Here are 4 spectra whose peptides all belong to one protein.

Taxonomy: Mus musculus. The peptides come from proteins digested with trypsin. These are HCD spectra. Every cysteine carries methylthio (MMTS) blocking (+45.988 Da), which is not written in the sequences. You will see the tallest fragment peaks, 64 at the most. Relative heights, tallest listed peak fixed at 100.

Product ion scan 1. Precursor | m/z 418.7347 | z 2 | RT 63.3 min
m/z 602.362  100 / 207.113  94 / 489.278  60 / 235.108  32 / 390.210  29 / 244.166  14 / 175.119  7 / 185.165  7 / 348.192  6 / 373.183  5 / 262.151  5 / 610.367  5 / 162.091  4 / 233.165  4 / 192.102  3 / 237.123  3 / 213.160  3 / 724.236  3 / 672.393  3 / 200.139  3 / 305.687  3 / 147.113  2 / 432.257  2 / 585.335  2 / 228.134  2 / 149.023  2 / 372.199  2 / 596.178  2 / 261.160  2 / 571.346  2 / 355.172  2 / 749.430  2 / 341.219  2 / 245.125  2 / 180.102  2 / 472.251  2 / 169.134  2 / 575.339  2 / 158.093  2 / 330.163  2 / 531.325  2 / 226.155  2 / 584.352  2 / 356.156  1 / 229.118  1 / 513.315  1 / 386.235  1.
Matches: {"SFLVQSR": "99%"}
Peak annotations:
m/z 602.362  100 "y(5)" / 207.113  94 "a(2)" / 489.278  60 "y(4)" / 235.108  32 "b(2)" / 390.210  29 "y(3)" / 244.166  14 "?" / 175.119  7 "y(1)" / 185.165  7 "LV-CO internal" / 348.192  6 "b(3)" / 373.183  5 "y(3)-NH3" / 262.151  5 "y(2)" / 610.367  5 "?" / 162.091  4 "?" / 233.165  4 "FL-CO internal" / 192.102  3 "?" / 237.123  3 "?" / 213.160  3 "LV internal" / 724.236  3 "?" / 672.393  3 "?" / 200.139  3 "VQ-CO internal" / 305.687  3 "?" / 147.113  2 "?" / 432.257  2 "?" / 585.335  2 "y(5)-NH3" / 228.134  2 "VQ internal" / 149.023  2 "?" / 372.199  2 "y(3)-H2O" / 596.178  2 "?" / 261.160  2 "FL internal" / 571.346  2 "?" / 355.172  2 "?" / 749.430  2 "y(6)" / 341.219  2 "LVQ internal" / 245.125  2 "y(2)-NH3" / 180.102  2 "?" / 472.251  2 "y(4)-NH3" / 169.134  2 "?" / 575.339  2 "?" / 158.093  2 "y(1)-NH3" / 330.163  2 "?" / 531.325  2 "?" / 226.155  2 "?" / 584.352  2 "y(5)-H2O" / 356.156  1 "?" / 229.118  1 "?" / 513.315  1 "?" / 386.235  1 "?".

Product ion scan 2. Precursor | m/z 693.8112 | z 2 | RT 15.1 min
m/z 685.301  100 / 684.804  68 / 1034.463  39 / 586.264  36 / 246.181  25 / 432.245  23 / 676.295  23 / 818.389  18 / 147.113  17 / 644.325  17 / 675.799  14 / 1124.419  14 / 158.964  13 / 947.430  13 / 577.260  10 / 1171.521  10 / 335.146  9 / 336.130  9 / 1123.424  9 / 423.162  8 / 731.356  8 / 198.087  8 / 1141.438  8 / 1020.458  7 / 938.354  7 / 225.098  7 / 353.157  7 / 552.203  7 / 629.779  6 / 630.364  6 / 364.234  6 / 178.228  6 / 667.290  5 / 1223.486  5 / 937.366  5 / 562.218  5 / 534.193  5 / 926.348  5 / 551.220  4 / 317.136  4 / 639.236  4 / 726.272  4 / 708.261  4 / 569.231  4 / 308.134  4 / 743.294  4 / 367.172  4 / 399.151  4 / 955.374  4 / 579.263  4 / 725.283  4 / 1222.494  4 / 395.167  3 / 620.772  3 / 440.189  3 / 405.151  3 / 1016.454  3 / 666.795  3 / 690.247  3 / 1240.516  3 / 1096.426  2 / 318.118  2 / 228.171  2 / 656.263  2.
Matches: {"QSHSESSPDGEVK": "99%"}
Peak annotations:
m/z 685.301  100 "parent-NH3^2+" / 684.804  68 "parent-H2O^2+" / 1034.463  39 "y(10)" / 586.264  36 "y(11)^2+" / 246.181  25 "y(2)" / 432.245  23 "y(4)" / 676.295  23 "?" / 818.389  18 "y(8)" / 147.113  17 "y(1)" / 644.325  17 "y(6)" / 675.799  14 "?" / 1124.419  14 "b(11)-NH3" / 158.964  13 "?" / 947.430  13 "y(9)" / 577.260  10 "y(11)-H2O^2+" / 1171.521  10 "y(11)" / 335.146  9 "b(3)-H2O" / 336.130  9 "b(3)-NH3" / 1123.424  9 "b(11)-H2O" / 423.162  8 "b(4)-NH3" / 731.356  8 "y(7)" / 198.087  8 "b(2)-H2O" / 1141.438  8 "b(11)" / 1020.458  7 "?" / 938.354  7 "b(9)-NH3" / 225.098  7 "SH internal" / 353.157  7 "b(3)" / 552.203  7 "b(5)-NH3" / 629.779  6 "y(12)^2+" / 630.364  6 "?" / 364.234  6 "?" / 178.228  6 "?" / 667.290  5 "?" / 1223.486  5 "b(12)-NH3" / 937.366  5 "b(9)-H2O" / 562.218  5 "b(11)-H2O^2+" / 534.193  5 "?" / 926.348  5 "?" / 551.220  4 "b(5)-H2O" / 317.136  4 "?" / 639.236  4 "b(6)-NH3" / 726.272  4 "b(7)-NH3" / 708.261  4 "?" / 569.231  4 "b(5)" / 308.134  4 "?" / 743.294  4 "b(7)" / 367.172  4 "?" / 399.151  4 "PDGE internal" / 955.374  4 "b(9)" / 579.263  4 "?" / 725.283  4 "b(7)-H2O" / 1222.494  4 "b(12)-H2O" / 395.167  3 "?" / 620.772  3 "y(12)-H2O^2+" / 440.189  3 "b(4)" / 405.151  3 "?" / 1016.454  3 "y(10)-H2O" / 666.795  3 "?" / 690.247  3 "?" / 1240.516  3 "b(12)" / 1096.426  2 "?" / 318.118  2 "?" / 228.171  2 "y(2)-H2O" / 656.263  2 "b(6)".

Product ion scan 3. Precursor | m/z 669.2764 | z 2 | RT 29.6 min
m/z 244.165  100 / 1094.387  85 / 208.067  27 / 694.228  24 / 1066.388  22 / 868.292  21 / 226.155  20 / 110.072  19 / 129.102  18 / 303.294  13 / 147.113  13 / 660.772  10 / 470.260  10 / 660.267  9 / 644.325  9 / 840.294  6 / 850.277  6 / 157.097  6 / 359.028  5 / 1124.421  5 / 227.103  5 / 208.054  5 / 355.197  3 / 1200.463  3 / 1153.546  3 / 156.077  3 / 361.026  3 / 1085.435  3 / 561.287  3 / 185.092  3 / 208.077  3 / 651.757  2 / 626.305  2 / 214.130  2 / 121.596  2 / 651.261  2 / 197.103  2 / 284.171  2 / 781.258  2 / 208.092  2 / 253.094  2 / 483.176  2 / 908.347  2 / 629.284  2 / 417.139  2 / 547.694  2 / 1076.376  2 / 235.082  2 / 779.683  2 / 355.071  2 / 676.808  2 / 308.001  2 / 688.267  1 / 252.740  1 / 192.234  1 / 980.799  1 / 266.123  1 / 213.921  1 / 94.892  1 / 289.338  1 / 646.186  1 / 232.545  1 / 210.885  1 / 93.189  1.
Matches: {"GRSECDSSPEPK": "99%"}
Peak annotations:
m/z 244.165  100 "y(2)" / 1094.387  85 "b(10)" / 208.067  27 "?" / 694.228  24 "b(6)" / 1066.388  22 "a(10)" / 868.292  21 "b(8)" / 226.155  20 "y(2)-H2O" / 110.072  19 "?" / 129.102  18 "y(1)-H2O" / 303.294  13 "?" / 147.113  13 "y(1)" / 660.772  10 "parent-H2O^2+ 13C" / 470.260  10 "y(4)" / 660.267  9 "parent-H2O^2+" / 644.325  9 "y(6)" / 840.294  6 "a(8)" / 850.277  6 "b(8)-H2O" / 157.097  6 "SP-CO internal" / 359.028  5 "?" / 1124.421  5 "y(10)" / 227.103  5 "PE internal" / 208.054  5 "?" / 355.197  3 "y(3)-H2O" / 1200.463  3 "?" / 1153.546  3 "?" / 156.077  3 "?" / 361.026  3 "?" / 1085.435  3 "?" / 561.287  3 "?" / 185.092  3 "SP internal" / 208.077  3 "?" / 651.757  2 "?" / 626.305  2 "?" / 214.130  2 "b(2)" / 121.596  2 "?" / 651.261  2 "?" / 197.103  2 "b(2)-NH3" / 284.171  2 "?" / 781.258  2 "b(7)" / 208.092  2 "?" / 253.094  2 "?" / 483.176  2 "b(9)^2+" / 908.347  2 "y(8)" / 629.284  2 "?" / 417.139  2 "?" / 547.694  2 "b(10)^2+" / 1076.376  2 "b(10)-H2O" / 235.082  2 "?" / 779.683  2 "?" / 355.071  2 "?" / 676.808  2 "?" / 308.001  2 "?" / 688.267  1 "?" / 252.740  1 "?" / 192.234  1 "?" / 980.799  1 "?" / 266.123  1 "?" / 213.921  1 "?" / 94.892  1 "?" / 289.338  1 "?" / 646.186  1 "?" / 232.545  1 "?" / 210.885  1 "?" / 93.189  1 "?".

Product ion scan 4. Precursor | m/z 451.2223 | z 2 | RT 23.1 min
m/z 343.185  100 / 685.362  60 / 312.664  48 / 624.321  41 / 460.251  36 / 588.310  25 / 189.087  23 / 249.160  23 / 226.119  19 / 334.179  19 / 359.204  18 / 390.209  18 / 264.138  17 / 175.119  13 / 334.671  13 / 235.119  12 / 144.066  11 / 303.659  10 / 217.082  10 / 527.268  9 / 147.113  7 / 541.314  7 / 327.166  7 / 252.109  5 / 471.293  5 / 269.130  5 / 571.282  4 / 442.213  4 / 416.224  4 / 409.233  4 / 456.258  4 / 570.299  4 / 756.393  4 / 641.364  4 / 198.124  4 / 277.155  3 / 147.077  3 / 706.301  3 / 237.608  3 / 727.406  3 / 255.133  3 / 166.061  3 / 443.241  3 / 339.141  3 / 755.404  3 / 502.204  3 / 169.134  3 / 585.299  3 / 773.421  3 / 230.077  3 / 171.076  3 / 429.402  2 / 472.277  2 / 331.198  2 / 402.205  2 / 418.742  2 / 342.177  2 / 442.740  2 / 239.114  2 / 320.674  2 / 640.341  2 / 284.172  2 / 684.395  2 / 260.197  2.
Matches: {"DTPQTPSR": "98%"}
Peak annotations:
m/z 343.185  100 "y(6)^2+" / 685.362  60 "y(6)" / 312.664  48 "?" / 624.321  41 "?" / 460.251  36 "y(4)" / 588.310  25 "y(5)" / 189.087  23 "a(2)" / 249.160  23 "?" / 226.119  19 "PQ internal" / 334.179  19 "y(6)-H2O^2+" / 359.204  18 "y(3)" / 390.209  18 "?" / 264.138  17 "?" / 175.119  13 "y(1)" / 334.671  13 "y(6)-NH3^2+" / 235.119  12 "?" / 144.066  11 "?" / 303.659  10 "?" / 217.082  10 "b(2)" / 527.268  9 "?" / 147.113  7 "?" / 541.314  7 "?" / 327.166  7 "TPQ internal" / 252.109  5 "?" / 471.293  5 "?" / 269.130  5 "?" / 571.282  4 "y(5)-NH3" / 442.213  4 "parent-H2O^2+" / 416.224  4 "?" / 409.233  4 "?" / 456.258  4 "?" / 570.299  4 "y(5)-H2O" / 756.393  4 "?" / 641.364  4 "?" / 198.124  4 "PQ-CO internal" / 277.155  3 "?" / 147.077  3 "?" / 706.301  3 "?" / 237.608  3 "?" / 727.406  3 "?" / 255.133  3 "?" / 166.061  3 "?" / 443.241  3 "?" / 339.141  3 "?" / 755.404  3 "?" / 502.204  3 "?" / 169.134  3 "?" / 585.299  3 "?" / 773.421  3 "?" / 230.077  3 "?" / 171.076  3 "?" / 429.402  2 "?" / 472.277  2 "?" / 331.198  2 "?" / 402.205  2 "?" / 418.742  2 "?" / 342.177  2 "y(3)-NH3" / 442.740  2 "?" / 239.114  2 "?" / 320.674  2 "?" / 640.341  2 "?" / 284.172  2 "?" / 684.395  2 "?" / 260.197  2 "?".

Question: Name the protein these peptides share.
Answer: Serine/arginine repetitive matrix protein 2 (Srrm2, Q8BTI8).